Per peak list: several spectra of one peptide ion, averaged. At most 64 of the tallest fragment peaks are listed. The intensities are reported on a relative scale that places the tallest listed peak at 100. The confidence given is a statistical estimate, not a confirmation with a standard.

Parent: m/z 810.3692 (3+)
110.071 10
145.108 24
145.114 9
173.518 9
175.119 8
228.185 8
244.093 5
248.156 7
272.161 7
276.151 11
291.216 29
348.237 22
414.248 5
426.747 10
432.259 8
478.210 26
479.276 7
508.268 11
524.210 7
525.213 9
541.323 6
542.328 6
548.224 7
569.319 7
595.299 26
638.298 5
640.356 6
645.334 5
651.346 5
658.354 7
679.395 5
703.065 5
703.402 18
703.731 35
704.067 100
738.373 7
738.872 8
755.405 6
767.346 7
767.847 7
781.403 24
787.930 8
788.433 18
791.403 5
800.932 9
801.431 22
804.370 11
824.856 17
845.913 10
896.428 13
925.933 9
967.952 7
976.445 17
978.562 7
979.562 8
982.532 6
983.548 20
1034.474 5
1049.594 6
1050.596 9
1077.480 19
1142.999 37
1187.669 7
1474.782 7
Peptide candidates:
1. [iTRAQ4plex]-MSDTC[Carbamidomethyl]SQC[Carbamidomethyl]FK[iTRAQ4plex]DSVSC[Carbamidomethyl]GK[iTRAQ4plex] 0.99
Molecular formula: C89[13C]9H161N26[15N]3O34S4; Monoisotopic mass: 2428.0857 Da; Explained intensity: 38%; Bond coverage: 12 of 16
What each peak is:
110.071 10 unknown
145.108 24 cleaved tag
145.114 9 unknown
173.518 9 unknown
175.119 8 unknown
228.185 8 unknown
244.093 5 unknown
248.156 7 a1
272.161 7 unknown
276.151 11 b1
291.216 29 y1
348.237 22 y2
414.248 5 unknown
426.747 10 unknown
432.259 8 unknown
478.210 26 b3
479.276 7 unknown
508.268 11 y3
524.210 7 unknown
525.213 9 unknown
541.323 6 unknown
542.328 6 unknown
548.224 7 unknown
569.319 7 unknown
595.299 26 y4
638.298 5 unknown
640.356 6 unknown
645.334 5 unknown
651.346 5 unknown
658.354 7 y9^2
679.395 5 unknown
703.065 5 unknown
703.402 18 unknown
703.731 35 unknown
704.067 100 unknown
738.373 7 y10^2
738.872 8 y10^2 M+1
755.405 6 unknown
767.346 7 b10^2
767.847 7 b10^2 M+1
781.403 24 y6
787.930 8 unknown
788.433 18 unknown
791.403 5 unknown
800.932 9 unknown
801.431 22 unknown
804.370 11 precursor-H2O^3
824.856 17 b11^2
845.913 10 y12^2
896.428 13 y7
925.933 9 y13^2
967.952 7 unknown
976.445 17 y14^2
978.562 7 unknown
979.562 8 unknown
982.532 6 unknown
983.548 20 unknown
1034.474 5 unknown
1049.594 6 unknown
1050.596 9 unknown
1077.480 19 y16^2
1142.999 37 unknown
1187.669 7 unknown
1474.782 7 unknown

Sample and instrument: Source organism: Plasmodium falciparum. Fragmentation = HCD.